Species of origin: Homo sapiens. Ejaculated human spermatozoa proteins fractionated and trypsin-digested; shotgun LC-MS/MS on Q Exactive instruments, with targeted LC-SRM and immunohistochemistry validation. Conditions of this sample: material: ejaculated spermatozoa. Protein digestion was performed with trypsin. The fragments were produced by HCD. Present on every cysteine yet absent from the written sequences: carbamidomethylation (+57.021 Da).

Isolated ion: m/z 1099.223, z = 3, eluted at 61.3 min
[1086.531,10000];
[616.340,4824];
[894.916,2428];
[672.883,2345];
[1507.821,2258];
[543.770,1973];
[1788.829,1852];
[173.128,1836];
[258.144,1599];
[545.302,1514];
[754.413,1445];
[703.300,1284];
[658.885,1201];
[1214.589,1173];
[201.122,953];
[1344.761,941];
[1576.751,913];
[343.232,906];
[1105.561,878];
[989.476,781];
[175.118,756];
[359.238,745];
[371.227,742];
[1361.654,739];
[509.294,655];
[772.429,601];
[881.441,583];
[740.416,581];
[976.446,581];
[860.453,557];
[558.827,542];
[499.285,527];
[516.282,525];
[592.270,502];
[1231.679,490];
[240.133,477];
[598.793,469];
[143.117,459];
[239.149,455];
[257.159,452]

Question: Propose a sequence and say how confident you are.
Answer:
1. SIGIQKPVGHVDIYPN(+0.98)GGTFQPGCNIGEAIR | 0.99

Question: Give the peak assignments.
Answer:
173.128 a2
175.118 y1
201.122 b2
240.133 b3-H2O
257.159 int QK
258.144 b3
343.232 a4
359.238 y3
371.227 b4
499.285 b5
509.294 b10++
543.770 y10++
545.302 y5
558.827 b11++
598.793 y11-H2O++
616.340 b12++
672.883 b13++
754.413 b14++
772.429 y7
860.453 b16++
894.916 y17++
976.446 y18++
989.476 y9
1086.531 y10
1105.561 b21++
1214.589 y11
1231.679 b12
1344.761 b13
1361.654 y12
1507.821 b14
1576.751 y15
1788.829 y17

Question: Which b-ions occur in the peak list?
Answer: b2, b3, b4, b5, b10, b11, b12, b13, b14, b16 and b21.